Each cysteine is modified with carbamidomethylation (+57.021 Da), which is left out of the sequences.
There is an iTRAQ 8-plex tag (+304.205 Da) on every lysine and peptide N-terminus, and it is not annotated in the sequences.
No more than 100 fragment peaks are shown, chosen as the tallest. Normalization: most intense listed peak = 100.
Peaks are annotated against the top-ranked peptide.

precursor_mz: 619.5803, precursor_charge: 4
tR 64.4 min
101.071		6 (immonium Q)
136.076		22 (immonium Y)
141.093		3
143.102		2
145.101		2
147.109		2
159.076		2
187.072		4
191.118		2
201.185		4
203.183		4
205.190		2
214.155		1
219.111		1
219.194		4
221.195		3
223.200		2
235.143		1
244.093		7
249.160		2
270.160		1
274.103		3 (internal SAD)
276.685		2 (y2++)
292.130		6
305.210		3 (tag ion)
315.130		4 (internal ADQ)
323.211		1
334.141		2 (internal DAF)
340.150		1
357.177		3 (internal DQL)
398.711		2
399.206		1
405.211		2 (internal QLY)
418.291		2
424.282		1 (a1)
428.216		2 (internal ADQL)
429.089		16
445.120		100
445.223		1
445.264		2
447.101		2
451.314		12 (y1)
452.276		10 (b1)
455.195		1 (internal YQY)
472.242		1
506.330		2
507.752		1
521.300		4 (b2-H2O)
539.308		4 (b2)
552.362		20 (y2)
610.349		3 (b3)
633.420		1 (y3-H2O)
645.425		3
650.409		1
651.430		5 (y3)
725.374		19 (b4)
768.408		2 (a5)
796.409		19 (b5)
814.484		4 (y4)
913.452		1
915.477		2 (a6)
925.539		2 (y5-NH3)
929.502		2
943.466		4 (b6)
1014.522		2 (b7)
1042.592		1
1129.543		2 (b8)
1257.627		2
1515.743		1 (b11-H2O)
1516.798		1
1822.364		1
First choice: FSADAFADQLYQYVTK
Conf.: 0.99
Modified residues: only the fixed ones; Theoretical neutral mass: 2474.2943 Da; Matched intensity: 45%; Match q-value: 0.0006; Protein match: Alpha-1,3/1,6-mannosyltransferase ALG2 (Alg2, A6KJG8); Neutral mass: 2474.292 Da

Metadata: Taxon: Rattus rattus. Sample details: material: INS-1E insulinoma cells; strain: INS-1E. Proteolytic enzyme: trypsin. Fragmentation was carried out by HCD, with LTQ Orbitrap Velos as the instrument.